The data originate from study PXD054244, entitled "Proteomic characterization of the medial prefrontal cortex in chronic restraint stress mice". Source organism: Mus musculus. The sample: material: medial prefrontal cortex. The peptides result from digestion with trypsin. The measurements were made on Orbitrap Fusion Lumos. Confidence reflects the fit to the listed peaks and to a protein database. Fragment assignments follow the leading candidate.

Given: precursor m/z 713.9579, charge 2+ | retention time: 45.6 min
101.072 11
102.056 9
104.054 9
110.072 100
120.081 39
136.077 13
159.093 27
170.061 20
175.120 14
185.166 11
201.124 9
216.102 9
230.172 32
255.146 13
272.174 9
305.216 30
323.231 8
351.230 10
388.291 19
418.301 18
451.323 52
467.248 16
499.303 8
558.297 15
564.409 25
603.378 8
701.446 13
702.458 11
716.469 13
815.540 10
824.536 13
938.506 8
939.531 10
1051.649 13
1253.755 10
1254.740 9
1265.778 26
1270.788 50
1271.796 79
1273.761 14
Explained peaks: y1 +R at 175.120; y2 +P at 272.174; y5 +GAV at 499.303; y8 +IVL at 824.536; y10 +NL at 1051.649; b3 +(tmtpro)-ANL at 603.378; b4 +I at 716.469; b5 +V at 815.540; y2-NH3 at 255.146; whole tag at 305.216
Possible identities:
#1 (tmtpro)-ANLIVLGAVPR (fairly high, 90%)
Calculated mass: 1425.8992 Da; Mass error: +1.4 ppm; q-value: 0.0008; Observed mass: 1425.901 Da